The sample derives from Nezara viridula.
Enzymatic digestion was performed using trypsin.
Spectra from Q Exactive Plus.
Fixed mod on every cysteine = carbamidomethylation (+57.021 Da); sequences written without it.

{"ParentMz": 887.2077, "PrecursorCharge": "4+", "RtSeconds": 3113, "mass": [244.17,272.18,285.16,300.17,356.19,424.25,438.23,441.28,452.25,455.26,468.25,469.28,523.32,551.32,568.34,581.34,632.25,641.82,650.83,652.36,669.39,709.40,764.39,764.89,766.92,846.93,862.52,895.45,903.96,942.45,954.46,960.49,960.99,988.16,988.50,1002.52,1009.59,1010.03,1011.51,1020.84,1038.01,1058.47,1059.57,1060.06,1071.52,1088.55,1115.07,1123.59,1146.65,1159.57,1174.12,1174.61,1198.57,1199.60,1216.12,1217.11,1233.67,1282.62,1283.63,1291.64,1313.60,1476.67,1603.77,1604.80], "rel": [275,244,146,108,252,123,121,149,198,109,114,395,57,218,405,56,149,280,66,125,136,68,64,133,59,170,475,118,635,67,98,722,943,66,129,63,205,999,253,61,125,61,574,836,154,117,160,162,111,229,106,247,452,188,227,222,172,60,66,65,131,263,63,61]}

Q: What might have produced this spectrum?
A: AIGNIVTGTDEQTQVVLNCDALSHFPALLSHPK
Reliability: 99%
Alternative assignments: none close

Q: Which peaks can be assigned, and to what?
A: 244.17 -> y2, 285.16 -> IGN internal, 356.19 -> b4, 441.28 -> a5, 452.25 -> b5-17, 468.25 -> y4, 469.28 -> b5, 551.32 -> b6-17, 568.34 -> b6, 581.34 -> y5, 652.36 -> b7-17, 669.39 -> b7, 709.40 -> y13^2, 766.92 -> y14^2, 846.93 -> y15^2, 862.52 -> y8, 895.45 -> y16-17^2, 903.96 -> y16^2, 960.49 -> y17^2, 960.99 -> y17^2 13C, 1009.59 -> y9, 1010.03 -> y18^2, 1059.57 -> y19^2, 1071.52 -> b11, 1115.07 -> y20-17^2, 1123.59 -> y20^2, 1146.65 -> y10, 1174.12 -> y21^2, 1199.60 -> b12, 1233.67 -> y11, 1282.62 -> b13-18, 1283.63 -> b13-17